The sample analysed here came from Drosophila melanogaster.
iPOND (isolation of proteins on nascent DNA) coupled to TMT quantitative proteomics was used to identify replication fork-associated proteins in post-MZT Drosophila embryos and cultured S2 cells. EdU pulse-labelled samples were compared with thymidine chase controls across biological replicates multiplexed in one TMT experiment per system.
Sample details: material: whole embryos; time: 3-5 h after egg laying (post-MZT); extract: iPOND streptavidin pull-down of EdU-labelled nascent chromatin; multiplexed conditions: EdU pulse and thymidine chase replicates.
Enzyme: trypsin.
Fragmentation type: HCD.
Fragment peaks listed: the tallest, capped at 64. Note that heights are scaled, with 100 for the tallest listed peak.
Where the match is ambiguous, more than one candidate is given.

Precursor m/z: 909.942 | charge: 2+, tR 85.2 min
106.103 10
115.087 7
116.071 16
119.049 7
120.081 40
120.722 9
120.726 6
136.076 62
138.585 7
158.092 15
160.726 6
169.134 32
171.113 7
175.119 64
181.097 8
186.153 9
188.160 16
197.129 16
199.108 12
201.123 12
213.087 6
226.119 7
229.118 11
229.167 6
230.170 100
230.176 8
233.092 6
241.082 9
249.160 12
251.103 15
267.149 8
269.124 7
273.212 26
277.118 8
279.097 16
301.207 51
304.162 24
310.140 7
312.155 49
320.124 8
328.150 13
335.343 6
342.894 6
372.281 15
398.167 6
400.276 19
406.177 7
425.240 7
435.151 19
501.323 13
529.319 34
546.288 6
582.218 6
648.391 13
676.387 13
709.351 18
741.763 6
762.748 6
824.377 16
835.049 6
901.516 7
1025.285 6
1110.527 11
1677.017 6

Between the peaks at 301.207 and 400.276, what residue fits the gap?
The gap is 99.069, which matches valine (V), residue mass 99.068.

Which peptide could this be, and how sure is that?
[+229.1629]-AVEFFGDDYIEER
Certainty: 0.99

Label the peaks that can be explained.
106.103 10 none
115.087 7 none
116.071 16 none
119.049 7 none
120.081 40 imm. F
120.722 9 none
120.726 6 none
136.076 62 imm. Y
138.585 7 none
158.092 15 y1-NH3
160.726 6 none
169.134 32 none
171.113 7 none
175.119 64 y1
181.097 8 none
186.153 9 none
188.160 16 none
197.129 16 none
199.108 12 none
201.123 12 int VE-CO
213.087 6 none
226.119 7 none
229.118 11 int VE
229.167 6 none
230.170 100 cleaved tag
230.176 8 none
233.092 6 none
241.082 9 none
249.160 12 none
251.103 15 int DY-CO
267.149 8 none
269.124 7 none
273.212 26 a1
277.118 8 int EF
279.097 16 int DY
301.207 51 b1
304.162 24 y2
310.140 7 none
312.155 49 none
320.124 8 int FGD
328.150 13 none
335.343 6 none
342.894 6 none
372.281 15 a2
398.167 6 none
400.276 19 b2
406.177 7 none
425.240 7 none
435.151 19 int FGDD
501.323 13 a3
529.319 34 b3
546.288 6 y4
582.218 6 none
648.391 13 a4
676.387 13 b4
709.351 18 y5
741.763 6 none
762.748 6 none
824.377 16 y6
835.049 6 none
901.516 7 none
1025.285 6 none
1110.527 11 b8
1677.017 6 none